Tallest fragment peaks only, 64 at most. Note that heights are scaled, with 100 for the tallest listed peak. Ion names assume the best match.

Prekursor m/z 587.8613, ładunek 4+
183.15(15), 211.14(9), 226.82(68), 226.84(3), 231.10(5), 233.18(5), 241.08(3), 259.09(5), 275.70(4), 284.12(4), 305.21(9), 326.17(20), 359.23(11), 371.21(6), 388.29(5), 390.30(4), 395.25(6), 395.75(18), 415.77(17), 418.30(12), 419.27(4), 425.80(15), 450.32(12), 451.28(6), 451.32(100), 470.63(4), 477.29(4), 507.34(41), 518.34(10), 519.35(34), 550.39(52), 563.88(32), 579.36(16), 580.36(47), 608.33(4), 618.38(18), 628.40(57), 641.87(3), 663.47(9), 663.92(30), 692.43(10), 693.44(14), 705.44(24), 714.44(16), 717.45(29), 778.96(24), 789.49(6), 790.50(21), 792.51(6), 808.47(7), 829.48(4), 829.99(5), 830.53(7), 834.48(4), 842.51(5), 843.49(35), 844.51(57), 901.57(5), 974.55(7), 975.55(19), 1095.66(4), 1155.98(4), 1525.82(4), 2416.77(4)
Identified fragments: 451.32: y1, 550.39: y2, 275.70: y2(2+), 663.47: y3, 792.51: y4, 425.80: b2(2+), 507.34: b3(2+), 563.88: b4(2+), 628.40: b5(2+), 663.92: b6(2+), 714.44: b7(2+), 778.96: b8(2+), 843.49: b9(2+), 705.44: b7-H2O(2+), 834.48: b9-H2O(2+), 231.10: int TE, 241.08: int EE-H2O, 259.09: int EE, 305.21: tag ion
Top hit: (+304.21)-K(+304.21)LYIEATEELVK(+304.21)
Assignment confidence: 99%
PTMs: a TMTpro tag on the N-terminus, a TMTpro tag on K1 and a TMTpro tag on K12
Formula: C90[13C]21H185N17[15N]6O30
Intensity explained: 45%
Bond coverage: 10 of 11
From protein: EcxA zinc-binding domain-containing protein (Bd3137, Q6MIL8)

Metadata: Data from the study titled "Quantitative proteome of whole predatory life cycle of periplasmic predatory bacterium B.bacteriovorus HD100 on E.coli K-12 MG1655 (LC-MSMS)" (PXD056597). Sample organism: Bdellovibrio bacteriovorus HD100. Sample details: strain: HD100 and K-12 MG1655; material: cell pellet; genotype: wild type; medium: Ca/HEPES buffer. enzyme=trypsin. Instrument | Orbitrap Fusion Lumos.